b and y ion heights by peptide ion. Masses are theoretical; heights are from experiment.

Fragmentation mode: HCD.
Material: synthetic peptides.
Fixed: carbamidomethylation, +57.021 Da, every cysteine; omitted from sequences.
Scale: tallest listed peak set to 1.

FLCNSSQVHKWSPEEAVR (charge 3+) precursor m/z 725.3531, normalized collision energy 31
175.1190/0.14 "y1"
261.1598/0.24 "b2"
345.2245/0.06 "y3"
350.6848/0.03 "y6^2"
421.1904/0.08 "b3"
474.2671/0.03 "y4"
551.2880/0.07 "y9^2"
603.3097/0.03 "y5"
619.8174/0.11 "y10^2"
669.3517/0.04 "y11^2"
694.3324/0.03 "b11^2"
700.3624/0.36 "y6"
776.8970/0.13 "y13^2"
787.3945/0.36 "y7"
820.4130/0.20 "y14^2"
877.4344/0.41 "y15^2"
957.4498/1.00 "y16^2"
973.4738/0.39 "y8"
1013.9918/0.11 "y17^2"
1101.5687/0.22 "y9"
1238.6277/0.15 "y10"
1337.6960/0.03 "y11"

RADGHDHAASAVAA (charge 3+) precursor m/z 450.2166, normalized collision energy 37
161.0921/0.37 "y2"
326.6435/0.06 "b6^2"
343.1725/0.10 "b3"
395.1730/1.00 "b7^2"
430.6915/0.79 "b8^2"
466.2101/0.63 "b9^2"
509.7261/0.34 "b10^2"
537.2528/0.10 "b5"
545.2447/0.14 "b11^2"
594.7789/0.02 "b12^2"
652.2798/0.37 "b6"
789.3387/0.06 "b7"

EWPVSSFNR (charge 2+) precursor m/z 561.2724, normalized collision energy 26
175.1190/0.01 "y1"
316.1292/0.13 "b2"
403.7114/1.00 "y7^2"
413.1819/0.01 "b3"
436.2303/0.03 "y3"
496.7511/0.01 "y8^2"
523.2623/0.08 "y4"
610.2944/0.40 "y5"
709.3628/0.10 "y6"
806.4155/0.81 "y7"

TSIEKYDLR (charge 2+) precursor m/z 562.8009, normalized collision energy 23
175.1190/0.02 "y1"
189.0870/0.05 "b2"
288.2030/1.00 "y2"
302.1711/0.02 "b3"
347.6978/0.01 "y5^2"
403.2299/0.04 "y3"
412.2191/0.03 "y6^2"
431.2137/0.08 "b4"
468.7611/0.24 "y7^2"
512.2771/0.11 "y8^2"
559.3086/0.03 "b5"
566.2933/0.15 "y4"
694.3882/0.14 "y5"
722.3719/0.02 "b6"
823.4308/0.19 "y6"
837.3989/0.81 "b7"
936.5149/0.06 "y7"
950.4829/0.02 "b8"

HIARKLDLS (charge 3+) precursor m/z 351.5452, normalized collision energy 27
106.0499/0.37 "y1"
110.0706/0.31 "immonium H"
219.1339/0.04 "y2"
239.6479/0.01 "b4^2"
251.1503/0.15 "b2"
303.6954/0.02 "b5^2"
322.1874/0.01 "b3"
360.2374/0.07 "b6^2"
401.7427/0.02 "y7^2"
417.7509/1.00 "b7^2"
458.2847/0.05 "y8^2"
474.2929/0.27 "b8^2"
478.2885/0.01 "b4"
606.3834/0.01 "b5"
719.4675/0.01 "b6"
834.4944/0.04 "b7"

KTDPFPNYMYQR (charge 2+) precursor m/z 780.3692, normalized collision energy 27
175.1190/0.06 "y1"
230.1499/0.08 "b2"
303.1775/0.02 "y2"
345.1768/0.63 "b3"
442.2296/0.01 "b4"
466.2408/0.03 "y3"
486.2238/0.08 "y7^2"
559.7581/0.05 "y8^2"
589.2980/0.13 "b5"
597.2814/0.05 "y4"
608.2844/0.09 "y9^2"
665.7979/0.09 "y10^2"
716.3217/0.03 "y11^2"
760.3447/0.03 "y5"
800.3937/0.01 "b7"
874.3876/0.03 "y6"
963.4570/0.02 "b8"
971.4404/0.60 "y7"
1094.4976/0.02 "b9"
1118.5088/0.08 "y8"
1215.5615/1.00 "y9"
1257.5609/0.01 "b10"
1330.5885/0.16 "y10"
1385.6195/0.02 "b11"
1431.6361/0.16 "y11"

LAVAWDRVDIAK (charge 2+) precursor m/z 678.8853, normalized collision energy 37
147.1128/0.46 "y1"
185.1284/1.00 "b2"
218.1499/0.41 "y2"
284.1969/0.29 "b3"
331.2340/0.16 "y3"
351.2189/0.01 "y6^2"
355.2340/0.06 "b4"
446.2609/0.05 "y4"
501.7720/0.03 "y8^2"
513.7720/0.02 "b9^2"
537.2905/0.09 "y9^2"
541.3133/0.02 "b5"
545.3293/0.03 "y5"
586.8248/0.09 "y10^2"
622.3433/0.08 "y11^2"
701.4304/0.19 "y6"
812.4413/0.07 "b7"
816.4574/0.16 "y7"
911.5098/0.01 "b8"
1002.5367/0.37 "y8"
1026.5367/0.97 "b9"
1073.5739/0.59 "y9"
1139.6207/0.11 "b10"
1172.6422/0.23 "y10"
1210.6578/0.08 "b11"
1243.6793/0.11 "y11"

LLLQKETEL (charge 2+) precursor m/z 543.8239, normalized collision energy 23
132.1019/0.19 "y1"
227.1754/0.80 "b2"
261.1445/0.04 "y2"
340.2595/0.12 "b3"
362.1922/0.03 "y3"
374.1978/0.01 "y6^2"
413.7553/0.01 "b7^2"
430.7398/0.40 "y7^2"
468.3181/0.06 "b4"
478.2766/0.21 "b8^2"
487.2819/0.08 "y8^2"
491.2348/0.01 "y4"
596.4130/0.02 "b5"
619.3297/0.18 "y5"
725.4556/0.05 "b6"
747.3883/0.31 "y6"
826.5033/0.10 "b7"
860.4724/1.00 "y7"
955.5459/0.23 "b8"
973.5565/0.11 "y8"

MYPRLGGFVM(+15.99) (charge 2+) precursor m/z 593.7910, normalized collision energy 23
166.0532/0.43 "y1"
265.1216/0.14 "y2"
295.1111/0.29 "b2"
412.1901/0.02 "y3"
446.7391/0.77 "y8^2"
461.7338/0.02 "b8^2"
469.2115/0.02 "y4"
511.2680/0.03 "b9^2"
526.2330/0.02 "y5"
528.2708/0.07 "y9^2"
548.2650/0.02 "b4"
639.3171/0.02 "y6"
661.3490/0.03 "b5"
718.3705/0.03 "b6"
775.3920/0.03 "b7"
795.4182/0.02 "y7"
892.4709/1.00 "y8"
922.4604/0.18 "b8"
1021.5288/0.45 "b9"
1055.5343/0.05 "y9"

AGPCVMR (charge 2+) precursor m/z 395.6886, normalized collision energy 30
129.0659/0.11 "b2"
175.1190/0.21 "y1"
226.1186/0.02 "b3"
283.1329/0.02 "y4^2"
306.1594/0.14 "y2"
331.6593/1.00 "y5^2"
360.1700/0.18 "y6^2"
405.2278/0.33 "y3"
565.2585/0.86 "y4"
662.3113/0.29 "y5"
719.3327/0.08 "y6"

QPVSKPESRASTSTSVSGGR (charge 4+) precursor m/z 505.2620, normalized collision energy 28
175.1190/0.03 "y1"
188.6006/0.10 "y4^2"
232.1404/0.02 "y2"
238.1348/0.04 "y5^2"
281.6508/0.02 "y6^2"
289.1619/0.23 "y3"
332.1747/0.02 "y7^2"
376.1939/1.00 "y4"
475.2623/0.20 "y5"
505.2491/0.88 "y11^2"
536.2763/0.15 "y16^3"
562.2944/0.18 "y6"
565.2870/0.02 "y17^3"
577.2953/0.03 "b17^3"
596.3025/0.06 "b18^3"
663.3420/0.03 "y7"
678.3493/0.10 "b13^2"
728.8732/0.08 "b14^2"
739.8633/0.33 "y15^2"
750.3741/0.03 "y8"
772.3892/0.36 "b15^2"
803.9108/0.33 "y16^2"
821.9234/0.05 "b16^2"
853.4414/0.05 "b8"